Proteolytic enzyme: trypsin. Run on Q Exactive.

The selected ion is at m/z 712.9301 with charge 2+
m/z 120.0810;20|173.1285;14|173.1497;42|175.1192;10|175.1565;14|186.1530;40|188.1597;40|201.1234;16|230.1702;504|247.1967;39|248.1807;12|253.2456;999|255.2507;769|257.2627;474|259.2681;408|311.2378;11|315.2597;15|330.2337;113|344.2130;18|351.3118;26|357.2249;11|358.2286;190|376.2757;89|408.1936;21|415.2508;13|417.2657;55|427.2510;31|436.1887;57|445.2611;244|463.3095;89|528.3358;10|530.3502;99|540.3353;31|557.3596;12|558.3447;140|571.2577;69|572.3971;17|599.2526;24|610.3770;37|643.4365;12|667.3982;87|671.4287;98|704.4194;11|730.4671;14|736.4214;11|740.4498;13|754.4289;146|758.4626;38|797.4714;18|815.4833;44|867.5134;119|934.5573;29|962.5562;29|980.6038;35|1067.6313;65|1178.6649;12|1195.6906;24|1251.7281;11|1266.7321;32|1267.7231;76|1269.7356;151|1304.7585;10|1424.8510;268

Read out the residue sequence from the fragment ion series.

For precursor m/z 712.9301 and charge 2+: neutral mass 1423.846 Da.

The y series is read from the C-terminus and starts from water plus a proton (19.018):
y1 376.2757: +357.2579 = K(+229.16)
y2 463.3095: +87.0338 = S
y3 610.3770: +147.0675 = F
y4 667.3982: +57.0212 = G
y5 754.4289: +87.0307 = S
y6 867.5134: +113.0845 = L/I
y7 980.6038: +113.0904 = L/I
y8 1067.6313: +87.0275 = S
Delta mass, final y ion to intact peptide (MH+): 357.22 = Q with the terminal +229.16

b ladder, read from the N-terminal end, beginning with a proton (1.007):
b1 358.2286: +357.2213 = Q with the terminal +229.16
b2 445.2611: +87.0325 = S
b3 558.3447: +113.0836 = L/I
b4 671.4287: +113.0840 = L/I
b5 758.4626: +87.0339 = S
b6 815.4833: +57.0207 = G
b7 962.5562: +147.0729 = F
Last b -> MH+ - H2O (whole peptide): 444.29 = possibly K(+229.16) + S

Result: (+229.16)-QSILSGFSK(+229.16), 1423.844 Da (calculated). Telling L from I takes more than these masses.

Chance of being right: 99%
Fragment assignments:
120.0810  imm F
230.1702  tag ion
330.2337  a1
358.2286  b1
376.2757  y1
417.2657  a2
427.2510  b2-H2O
445.2611  b2
463.3095  y2
530.3502  a3
540.3353  b3-H2O
558.3447  b3
610.3770  y3
643.4365  a4
667.3982  y4
671.4287  b4
704.4194  precursor-NH3^2
730.4671  a5
736.4214  y5-H2O
740.4498  b5-H2O
754.4289  y5
758.4626  b5
797.4714  b6-H2O
815.4833  b6
867.5134  y6
934.5573  a7
962.5562  b7
980.6038  y7
1067.6313  y8
1424.8510  precursor